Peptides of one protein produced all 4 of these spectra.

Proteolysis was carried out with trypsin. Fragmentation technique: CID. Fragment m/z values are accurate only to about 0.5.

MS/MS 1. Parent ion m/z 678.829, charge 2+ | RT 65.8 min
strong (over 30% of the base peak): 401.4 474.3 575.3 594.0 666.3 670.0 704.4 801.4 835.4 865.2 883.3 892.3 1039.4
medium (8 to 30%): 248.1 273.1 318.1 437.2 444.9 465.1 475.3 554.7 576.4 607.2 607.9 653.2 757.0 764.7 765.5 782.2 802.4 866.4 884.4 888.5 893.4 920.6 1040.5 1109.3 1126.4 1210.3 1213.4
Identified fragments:
248.1: y2
318.1: b3
437.2: a4
465.1: b4
474.3: y4
475.3: y4 isotope
575.3: y5
576.4: y5 isotope
594.0: y10^2+
653.2: b6
670.0: p-H2O^2+
704.4: y6
782.2: b7
835.4: y7
865.2: b8-H2O
866.4: b8-H2O isotope
883.3: b8
884.4: b8 isotope
892.3: y8
893.4: y8 isotope
1039.4: y9
1040.5: y9 isotope
1109.3: b10
1210.3: b11
Leading candidate: IGFFGMETPETK
Probability correct: 99%

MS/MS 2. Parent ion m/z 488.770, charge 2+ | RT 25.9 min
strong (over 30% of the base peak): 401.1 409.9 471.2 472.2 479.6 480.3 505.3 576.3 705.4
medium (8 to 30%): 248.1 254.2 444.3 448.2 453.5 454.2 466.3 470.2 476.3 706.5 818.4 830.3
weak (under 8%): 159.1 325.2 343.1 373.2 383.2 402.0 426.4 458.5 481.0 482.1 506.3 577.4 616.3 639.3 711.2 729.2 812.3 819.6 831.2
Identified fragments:
159.1: b2
248.1: y2
254.2: b3-H2O
373.2: a4
383.2: b4-H2O
401.1: b4
402.0: b4 isotope
409.9: y8^2+
448.2: y4
453.5: y9^2+
454.2: b5-H2O
479.6: p-H2O^2+
505.3: y5
506.3: y5 isotope
576.3: y6
577.4: y6 isotope
616.3: b7
705.4: y7
706.5: y7 isotope
711.2: b8-H2O
729.2: b8
812.3: b9-H2O
818.4: y8
830.3: b9
831.2: b9 isotope
Leading candidate: ASIEAGSITK
Probability correct: 99%

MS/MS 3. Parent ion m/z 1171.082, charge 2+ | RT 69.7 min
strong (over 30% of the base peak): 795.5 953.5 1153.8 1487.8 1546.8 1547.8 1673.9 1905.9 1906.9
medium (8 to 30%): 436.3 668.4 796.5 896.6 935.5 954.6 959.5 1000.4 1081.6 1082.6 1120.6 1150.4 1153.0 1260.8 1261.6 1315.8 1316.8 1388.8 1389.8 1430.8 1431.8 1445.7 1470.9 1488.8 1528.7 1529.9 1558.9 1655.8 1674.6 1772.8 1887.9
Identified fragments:
436.3: y4
668.4: b7
795.5: y7
796.5: y7 isotope
896.6: y8
953.5: y9
954.6: y9 isotope
1000.4: y19^2+
1081.6: y10
1260.8: b13
1261.6: b13 isotope
1315.8: y12
1316.8: y12 isotope
1388.8: b14
1389.8: b14 isotope
1430.8: y13
1431.8: y13 isotope
1445.7: b15
1487.8: y14
1488.8: y14 isotope
1546.8: b16
1547.8: b16 isotope
1558.9: y15
1655.8: y16-H2O
1673.9: y16
1772.8: y17
1887.9: b19-H2O
1905.9: b19
1906.9: b19 isotope
Leading candidate: GADVILVDAGDFSQGTPYVSTTK
Probability correct: 99%

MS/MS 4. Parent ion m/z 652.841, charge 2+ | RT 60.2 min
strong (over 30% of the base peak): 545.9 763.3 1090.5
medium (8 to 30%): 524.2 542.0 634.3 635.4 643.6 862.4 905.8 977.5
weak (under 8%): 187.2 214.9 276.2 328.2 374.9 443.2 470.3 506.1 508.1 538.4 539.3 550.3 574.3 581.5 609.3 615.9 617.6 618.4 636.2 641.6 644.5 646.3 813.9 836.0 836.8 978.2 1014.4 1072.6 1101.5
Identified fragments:
214.9: b2
328.2: b3
443.2: b4
524.2: b5-H2O
545.9: y10^2+
643.6: p-H2O^2+
763.3: y7
862.4: y8
977.5: y9
1014.4: b9
1072.6: y10-H2O
1090.5: y10
1101.5: b10
Leading candidate: TILDVPM(+15.99)DLSGK
Probability correct: 99%

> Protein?
5'-nucleotidase (SAMN02745229_03951, A0A1M6FPE3, Butyrivibrio fibrisolvens).

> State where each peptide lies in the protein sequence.
TILDVPMDLSGK (41-52), GADVILVDAGDFSQGTPYVSTTK (82-104), IGFFGMETPETK (173-184), ASIEAGSITK (389-398).

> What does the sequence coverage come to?
10% of the protein: 57 of 554 residues.